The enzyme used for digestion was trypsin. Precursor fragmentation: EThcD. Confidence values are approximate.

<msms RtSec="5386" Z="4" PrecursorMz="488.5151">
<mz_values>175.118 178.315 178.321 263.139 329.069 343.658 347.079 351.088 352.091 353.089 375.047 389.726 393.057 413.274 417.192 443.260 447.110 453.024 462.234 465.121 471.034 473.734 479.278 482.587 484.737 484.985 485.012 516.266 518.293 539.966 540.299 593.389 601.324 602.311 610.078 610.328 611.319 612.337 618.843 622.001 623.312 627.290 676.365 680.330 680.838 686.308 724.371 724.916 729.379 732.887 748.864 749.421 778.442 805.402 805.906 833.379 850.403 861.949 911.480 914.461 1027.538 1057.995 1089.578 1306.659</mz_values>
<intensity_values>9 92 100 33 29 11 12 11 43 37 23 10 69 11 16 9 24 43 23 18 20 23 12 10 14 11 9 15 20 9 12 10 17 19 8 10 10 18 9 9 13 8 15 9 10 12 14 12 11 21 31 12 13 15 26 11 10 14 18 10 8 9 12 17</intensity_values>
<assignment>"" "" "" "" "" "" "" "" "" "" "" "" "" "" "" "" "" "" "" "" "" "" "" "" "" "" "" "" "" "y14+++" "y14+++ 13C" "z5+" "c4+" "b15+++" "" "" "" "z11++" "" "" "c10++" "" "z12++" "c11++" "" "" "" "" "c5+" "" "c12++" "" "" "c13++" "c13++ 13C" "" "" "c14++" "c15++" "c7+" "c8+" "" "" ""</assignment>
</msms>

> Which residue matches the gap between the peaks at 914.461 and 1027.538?
Delta = 113.077; match: leucine or isoleucine (L/I) (residue mass 113.084).

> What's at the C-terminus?
K = lysine.

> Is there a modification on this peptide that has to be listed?
None.

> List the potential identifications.
FWLHQANLSMNHLIVK
How sure: near certain, 99%

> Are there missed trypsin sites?
There are none.

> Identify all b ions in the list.
b15.